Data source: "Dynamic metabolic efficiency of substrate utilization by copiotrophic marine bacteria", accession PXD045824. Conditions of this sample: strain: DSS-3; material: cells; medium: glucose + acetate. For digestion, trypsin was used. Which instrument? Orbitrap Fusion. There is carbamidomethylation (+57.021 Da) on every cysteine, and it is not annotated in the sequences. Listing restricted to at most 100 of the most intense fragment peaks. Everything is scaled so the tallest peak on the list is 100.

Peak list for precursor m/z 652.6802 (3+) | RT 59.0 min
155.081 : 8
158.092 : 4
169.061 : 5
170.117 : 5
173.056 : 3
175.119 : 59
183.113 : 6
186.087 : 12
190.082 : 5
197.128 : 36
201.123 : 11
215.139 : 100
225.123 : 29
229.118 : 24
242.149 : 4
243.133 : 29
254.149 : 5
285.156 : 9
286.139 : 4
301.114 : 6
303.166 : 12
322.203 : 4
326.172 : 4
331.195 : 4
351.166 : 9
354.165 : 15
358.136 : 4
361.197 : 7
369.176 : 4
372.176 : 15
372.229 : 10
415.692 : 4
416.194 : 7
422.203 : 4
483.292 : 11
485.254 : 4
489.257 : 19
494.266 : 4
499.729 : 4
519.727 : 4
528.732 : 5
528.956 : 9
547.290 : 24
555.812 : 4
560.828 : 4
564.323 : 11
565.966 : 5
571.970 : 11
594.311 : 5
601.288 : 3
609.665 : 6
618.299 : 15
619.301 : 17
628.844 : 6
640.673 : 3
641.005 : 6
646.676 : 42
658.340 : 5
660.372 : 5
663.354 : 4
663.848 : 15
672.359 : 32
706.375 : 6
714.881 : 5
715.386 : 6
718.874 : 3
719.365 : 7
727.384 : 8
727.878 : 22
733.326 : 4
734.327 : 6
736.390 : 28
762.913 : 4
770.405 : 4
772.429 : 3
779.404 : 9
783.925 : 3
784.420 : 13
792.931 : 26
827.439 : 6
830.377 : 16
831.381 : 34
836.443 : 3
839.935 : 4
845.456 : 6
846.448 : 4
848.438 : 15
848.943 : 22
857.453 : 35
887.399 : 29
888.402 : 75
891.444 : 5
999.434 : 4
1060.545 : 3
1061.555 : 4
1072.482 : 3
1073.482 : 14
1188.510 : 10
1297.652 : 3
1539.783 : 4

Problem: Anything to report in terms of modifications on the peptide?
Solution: None.

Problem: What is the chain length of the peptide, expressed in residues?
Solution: It has 16 residues.

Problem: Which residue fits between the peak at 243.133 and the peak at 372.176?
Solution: The gap equals 129.043 and corresponds to glutamate (E), which has a residue mass of 129.043.

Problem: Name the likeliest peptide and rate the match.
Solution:
1) EIELQSEAQREQALRR 0.99

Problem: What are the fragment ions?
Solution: 158.092 (y1-NH3); 175.119 (y1); 215.139 (a2); 225.123 (b2-H2O); 242.149 (internal LQ); 243.133 (b2); 322.203 (y5^2+); 354.165 (b3-H2O); 372.176 (b3); 528.956 (y13^3+); 555.812 (y9-NH3^2+); 564.323 (y9^2+); 571.970 (y14^3+); 609.665 (y15^3+); 628.844 (y10^2+); 646.676 (prec-H2O^3+); 663.354 (y11-H2O^2+); 663.848 (y11-NH3^2+); 672.359 (y11^2+); 727.384 (y12-H2O^2+); 727.878 (y12-NH3^2+); 736.390 (y12^2+); 783.925 (y13-H2O^2+); 784.420 (y13-NH3^2+); 792.931 (y13^2+); 848.943 (y14-NH3^2+); 857.453 (y14^2+)
Probably mixed in: ELGSAGQIPGM(+15.99)VK (2+), giving 547.290 (y5); 660.372 (y6); 845.456 (y8); 1060.545 (y11)